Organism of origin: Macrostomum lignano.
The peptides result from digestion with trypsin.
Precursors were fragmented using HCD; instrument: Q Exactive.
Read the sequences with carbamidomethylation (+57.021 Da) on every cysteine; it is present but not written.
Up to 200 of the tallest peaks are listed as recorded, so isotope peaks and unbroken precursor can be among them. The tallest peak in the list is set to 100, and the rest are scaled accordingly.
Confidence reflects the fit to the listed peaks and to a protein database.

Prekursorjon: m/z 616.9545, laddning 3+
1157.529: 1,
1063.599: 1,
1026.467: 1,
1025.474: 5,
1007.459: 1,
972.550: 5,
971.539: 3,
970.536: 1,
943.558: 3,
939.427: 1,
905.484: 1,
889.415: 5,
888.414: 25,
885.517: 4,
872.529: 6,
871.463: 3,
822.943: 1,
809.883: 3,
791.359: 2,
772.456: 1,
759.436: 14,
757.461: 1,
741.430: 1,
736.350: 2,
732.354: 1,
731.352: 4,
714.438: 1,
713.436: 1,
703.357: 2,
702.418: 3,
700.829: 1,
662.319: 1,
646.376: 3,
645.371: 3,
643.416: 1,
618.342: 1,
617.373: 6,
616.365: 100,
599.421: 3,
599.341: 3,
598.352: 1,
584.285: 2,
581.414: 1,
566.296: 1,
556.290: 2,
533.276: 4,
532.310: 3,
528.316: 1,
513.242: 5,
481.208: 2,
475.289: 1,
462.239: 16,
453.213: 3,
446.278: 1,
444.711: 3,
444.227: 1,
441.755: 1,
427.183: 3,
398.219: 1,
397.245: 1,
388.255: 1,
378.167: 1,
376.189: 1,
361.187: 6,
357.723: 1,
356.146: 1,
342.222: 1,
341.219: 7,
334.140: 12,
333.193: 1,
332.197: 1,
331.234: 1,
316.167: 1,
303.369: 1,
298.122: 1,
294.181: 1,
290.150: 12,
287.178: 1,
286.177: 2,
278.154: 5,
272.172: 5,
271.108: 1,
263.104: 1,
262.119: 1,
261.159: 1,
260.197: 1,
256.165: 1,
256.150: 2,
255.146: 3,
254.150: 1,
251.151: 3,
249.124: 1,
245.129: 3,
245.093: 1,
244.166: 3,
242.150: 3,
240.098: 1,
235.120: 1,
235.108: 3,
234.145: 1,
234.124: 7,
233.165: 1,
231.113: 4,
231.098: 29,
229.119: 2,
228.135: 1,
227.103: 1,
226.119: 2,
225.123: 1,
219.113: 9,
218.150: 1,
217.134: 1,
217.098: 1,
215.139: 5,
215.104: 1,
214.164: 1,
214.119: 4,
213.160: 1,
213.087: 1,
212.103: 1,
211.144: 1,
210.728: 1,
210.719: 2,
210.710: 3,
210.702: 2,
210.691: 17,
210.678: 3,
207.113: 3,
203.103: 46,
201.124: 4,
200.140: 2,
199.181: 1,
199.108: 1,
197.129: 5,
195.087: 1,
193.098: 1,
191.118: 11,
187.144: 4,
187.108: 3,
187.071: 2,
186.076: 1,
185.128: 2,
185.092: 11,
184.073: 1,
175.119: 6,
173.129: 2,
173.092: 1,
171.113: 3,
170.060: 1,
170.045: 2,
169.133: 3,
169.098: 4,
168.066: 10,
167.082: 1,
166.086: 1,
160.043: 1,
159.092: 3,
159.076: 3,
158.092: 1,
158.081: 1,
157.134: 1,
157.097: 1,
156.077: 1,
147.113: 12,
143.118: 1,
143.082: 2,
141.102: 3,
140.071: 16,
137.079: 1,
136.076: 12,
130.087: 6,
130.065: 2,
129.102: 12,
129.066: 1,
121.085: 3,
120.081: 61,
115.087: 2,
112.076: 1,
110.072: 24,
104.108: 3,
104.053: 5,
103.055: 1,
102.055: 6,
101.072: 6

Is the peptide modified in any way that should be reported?
No, there is none to report.

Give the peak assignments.
102.055 -> imm. E, 104.053 -> imm. M, 110.072 -> imm. H, 120.081 -> imm. F, 121.085 -> imm. F iso1, 129.102 -> y1-H2O+, 130.087 -> y1-NH3+, 141.102 -> int(AP-CO), 147.113 -> y1+, 157.097 -> int(PS-CO), 159.076 -> int(AD-CO), 167.082 -> int(PS-H2O), 169.098 -> int(AP), 185.092 -> int(PS), 187.071 -> int(AD), 191.118 -> int(FA-CO), 199.108 -> int(PE-CO), 203.103 -> a2+, 213.087 -> b2-H2O+, 219.113 -> int(FA), 227.103 -> int(PE), 231.098 -> b2+, 233.165 -> int(FL-CO), 235.108 -> int(DF-CO), 235.120 -> int(HP), 251.151 -> int(LH), 261.159 -> int(FL), 263.104 -> int(DF), 278.154 -> y2+, 334.140 -> int(FAD), 356.146 -> int(PEE), 376.189 -> int(DFL), 378.167 -> b3+, 398.219 -> int(FLH), 427.183 -> int(PEEA), 444.227 -> y4-H2O+, 444.711 -> y8++, 462.239 -> y4+, 481.208 -> int(FADF), 513.242 -> y9++, 533.276 -> y5+, 662.319 -> y6+, 700.829 -> y12++, 736.350 -> y13++, 791.359 -> y7+, 809.883 -> y14++, 888.414 -> y8+, 889.415 -> y8+ iso1, 1007.459 -> y9-H2O+, 1025.474 -> y9+

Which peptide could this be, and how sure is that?
TEFADFLHPEEAPSMK
Conf.: 0.99

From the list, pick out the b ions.
b2 and b3.

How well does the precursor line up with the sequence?
+0.9 ppm, based on a calculated m/z of 616.9539.

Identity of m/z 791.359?
The peak at m/z 791.359 belongs to y7+, i.e. the last 7 residues (EEAPSMK), charge 1+.

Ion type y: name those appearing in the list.
y1, y2, y4, y5, y6, y7, y8, y9, y12, y13 and y14.